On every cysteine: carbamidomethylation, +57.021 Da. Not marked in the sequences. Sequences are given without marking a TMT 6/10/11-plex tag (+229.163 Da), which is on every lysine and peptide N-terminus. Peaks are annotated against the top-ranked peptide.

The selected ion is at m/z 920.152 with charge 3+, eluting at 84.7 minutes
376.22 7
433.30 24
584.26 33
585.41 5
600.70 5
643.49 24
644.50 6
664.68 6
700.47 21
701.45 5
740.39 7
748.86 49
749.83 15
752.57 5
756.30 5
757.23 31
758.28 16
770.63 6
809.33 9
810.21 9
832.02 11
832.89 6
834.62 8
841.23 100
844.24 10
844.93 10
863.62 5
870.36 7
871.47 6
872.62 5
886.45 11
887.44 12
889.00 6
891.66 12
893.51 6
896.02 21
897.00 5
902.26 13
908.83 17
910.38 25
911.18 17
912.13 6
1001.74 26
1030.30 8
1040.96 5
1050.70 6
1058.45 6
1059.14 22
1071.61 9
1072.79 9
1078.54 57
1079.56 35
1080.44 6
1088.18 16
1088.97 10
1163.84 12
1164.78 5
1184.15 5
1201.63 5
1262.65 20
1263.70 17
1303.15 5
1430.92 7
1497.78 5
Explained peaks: {"y1": 376.22, "y2": 433.30, "b3": 584.26, "b3 isotope": 585.41, "y10++": 600.70, "y4": 643.49, "y4 isotope": 644.50, "y11++": 664.68, "y5": 700.47, "y5 isotope": 701.45, "y13++": 748.86, "b5": 809.33, "y15-H2O++": 832.02, "y15++": 841.23, "b14++": 844.24, "y7": 886.45, "b6-NH3": 893.51, "b6": 910.38, "b6 isotope": 911.18, "b17++": 1001.74, "b19++": 1058.45, "y9": 1071.61, "b8": 1078.54, "b8 isotope": 1079.56, "y20++": 1088.18, "b21++": 1163.84, "b10": 1262.65, "b10 isotope": 1263.70}
Best candidate: PQEPQTPAPSPAQEGQEGGPLGK [almost certain]
Calculated mass: 2757.4339 Da; Share of listed intensity explained: 63%; Backbone bonds with an ion: 14 of 22; Protein match: valine--tRNA ligase (PAPYR_5117, A0ABQ8UM49)

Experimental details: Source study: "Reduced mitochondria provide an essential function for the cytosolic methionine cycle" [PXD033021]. The sample was prepared from Paratrimastix pyriformis. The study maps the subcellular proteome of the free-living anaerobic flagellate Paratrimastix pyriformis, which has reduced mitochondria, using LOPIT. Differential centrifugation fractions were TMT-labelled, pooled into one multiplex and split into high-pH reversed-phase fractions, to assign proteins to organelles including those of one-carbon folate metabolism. Recorded for this sample: material: cells; tmt channels: differential centrifugation subcellular fractions (LOPIT). Digestion of the proteins employed trypsin. Mass spectrometer: Orbitrap Fusion. Fragmentation method: CID. Fragment m/z values are accurate only to about 0.5.